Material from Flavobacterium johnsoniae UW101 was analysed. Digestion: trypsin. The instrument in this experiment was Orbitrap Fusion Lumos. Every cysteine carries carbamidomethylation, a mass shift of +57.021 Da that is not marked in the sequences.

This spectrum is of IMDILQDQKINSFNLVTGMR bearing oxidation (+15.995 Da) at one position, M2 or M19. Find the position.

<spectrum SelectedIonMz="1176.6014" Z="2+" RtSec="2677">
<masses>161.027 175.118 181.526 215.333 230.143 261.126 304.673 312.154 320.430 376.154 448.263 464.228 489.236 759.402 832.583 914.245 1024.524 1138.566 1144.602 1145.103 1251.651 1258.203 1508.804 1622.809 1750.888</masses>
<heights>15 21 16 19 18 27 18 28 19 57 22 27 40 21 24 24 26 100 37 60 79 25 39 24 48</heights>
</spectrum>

The ions b3 at 376.154, y10 at 1138.566 and y11 at 1251.651 fit M2 and not M19. The answer is M2, corresponding to IM[Oxidation]DILQDQKINSFNLVTGMR.

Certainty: almost certain
Peak assignments: y1 = 175.118; b2 = 261.126; b3-CH4SO = 312.154; b3 = 376.154; y4 = 464.228; b4 = 489.236; y9 = 1024.524; y10 = 1138.566; prec-CH4SO 2+ = 1144.602; prec-CH4SO 2+ iso1 = 1145.103; y11 = 1251.651; y15 = 1750.888